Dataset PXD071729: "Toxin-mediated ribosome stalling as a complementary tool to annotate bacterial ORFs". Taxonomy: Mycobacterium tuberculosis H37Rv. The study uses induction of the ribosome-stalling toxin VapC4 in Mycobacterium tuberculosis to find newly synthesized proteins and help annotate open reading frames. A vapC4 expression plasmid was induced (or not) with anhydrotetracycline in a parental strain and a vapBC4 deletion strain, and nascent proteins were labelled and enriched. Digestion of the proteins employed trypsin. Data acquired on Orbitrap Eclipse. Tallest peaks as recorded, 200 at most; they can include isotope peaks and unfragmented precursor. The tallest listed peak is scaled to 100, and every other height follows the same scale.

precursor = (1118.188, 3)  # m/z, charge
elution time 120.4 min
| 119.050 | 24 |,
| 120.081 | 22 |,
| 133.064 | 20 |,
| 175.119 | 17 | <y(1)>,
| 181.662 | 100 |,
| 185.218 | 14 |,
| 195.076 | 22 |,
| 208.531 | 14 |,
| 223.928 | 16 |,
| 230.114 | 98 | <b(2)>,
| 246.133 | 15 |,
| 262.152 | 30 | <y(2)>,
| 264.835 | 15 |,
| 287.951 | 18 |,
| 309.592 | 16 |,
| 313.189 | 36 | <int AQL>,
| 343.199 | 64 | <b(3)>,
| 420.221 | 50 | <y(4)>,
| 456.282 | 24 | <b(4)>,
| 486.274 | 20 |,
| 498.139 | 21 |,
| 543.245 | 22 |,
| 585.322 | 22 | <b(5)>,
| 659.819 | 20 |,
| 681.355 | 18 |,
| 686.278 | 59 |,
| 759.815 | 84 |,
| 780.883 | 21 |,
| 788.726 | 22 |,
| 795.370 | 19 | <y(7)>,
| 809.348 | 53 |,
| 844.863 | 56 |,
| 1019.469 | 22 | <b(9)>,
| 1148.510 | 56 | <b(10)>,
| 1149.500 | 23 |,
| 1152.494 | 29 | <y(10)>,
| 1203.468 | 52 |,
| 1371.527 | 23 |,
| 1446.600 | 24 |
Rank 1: TQLLESMTDEVAQLVLADNEDQNDLM[Oxidation]GTSR (confidence 90%)
Molecular formula: C136H226N38O56S2
Calculated mass: 3351.5446 Da
Backbone bonds with an ion: 11 of 29
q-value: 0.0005
From protein: NAD-specific glutamate dehydrogenase (gdh, O53203)
Residues: 1205-1234
Species: Mycobacterium tuberculosis
Neutral mass: 3351.542 Da
Residues the ladder does not order: T1-Q2, S6-D9, V11-E20, D21-N23, D24-M26, G27-T28